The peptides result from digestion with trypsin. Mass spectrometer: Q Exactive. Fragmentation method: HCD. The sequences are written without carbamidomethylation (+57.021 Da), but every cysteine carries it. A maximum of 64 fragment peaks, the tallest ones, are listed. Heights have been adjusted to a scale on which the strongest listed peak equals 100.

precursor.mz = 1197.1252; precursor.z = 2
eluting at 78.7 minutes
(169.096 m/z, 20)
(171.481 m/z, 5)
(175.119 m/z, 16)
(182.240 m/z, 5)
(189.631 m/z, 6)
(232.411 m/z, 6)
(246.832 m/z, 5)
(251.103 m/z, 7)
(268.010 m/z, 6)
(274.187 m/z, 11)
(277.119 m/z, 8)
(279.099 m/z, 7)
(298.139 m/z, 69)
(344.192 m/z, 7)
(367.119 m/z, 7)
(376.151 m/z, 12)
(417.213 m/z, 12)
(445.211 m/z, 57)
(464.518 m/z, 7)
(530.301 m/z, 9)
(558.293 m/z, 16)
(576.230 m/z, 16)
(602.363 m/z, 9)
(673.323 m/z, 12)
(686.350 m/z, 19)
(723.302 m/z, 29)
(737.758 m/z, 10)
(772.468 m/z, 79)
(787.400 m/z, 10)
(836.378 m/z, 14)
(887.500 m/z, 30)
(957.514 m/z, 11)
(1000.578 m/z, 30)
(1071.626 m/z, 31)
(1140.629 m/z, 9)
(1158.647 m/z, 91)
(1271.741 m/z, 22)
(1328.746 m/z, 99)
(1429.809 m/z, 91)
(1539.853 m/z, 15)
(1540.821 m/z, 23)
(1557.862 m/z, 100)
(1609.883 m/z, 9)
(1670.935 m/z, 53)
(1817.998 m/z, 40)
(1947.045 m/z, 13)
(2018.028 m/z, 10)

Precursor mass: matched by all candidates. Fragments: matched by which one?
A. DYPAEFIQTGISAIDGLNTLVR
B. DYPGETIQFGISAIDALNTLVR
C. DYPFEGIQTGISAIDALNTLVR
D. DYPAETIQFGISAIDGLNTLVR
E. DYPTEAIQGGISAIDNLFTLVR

Answer: A
Totals of matched b and y ions: 20 for A, 5 for B, 5 for C, 15 for D and 4 for E.

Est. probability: 0.99
Peak annotations: 169.096 is int. PA, 175.119 is y1, 251.103 is a2, 274.187 is y2, 277.119 is int. EF, 279.099 is b2, 298.139 is int. PAE, 376.151 is b3, 445.211 is int. PAEF, 558.293 is int. PAEFI, 576.230 is b5, 602.363 is y5, 686.350 is int. PAEFIQ, 723.302 is b6, 772.468 is y7, 836.378 is b7, 887.500 is y8, 1000.578 is y9, 1071.626 is y10, 1140.629 is y11-18, 1158.647 is y11, 1271.741 is y12, 1328.746 is y13, 1429.809 is y14, 1539.853 is y15-18, 1540.821 is y15-17, 1557.862 is y15, 1670.935 is y16, 1817.998 is y17, 1947.045 is y18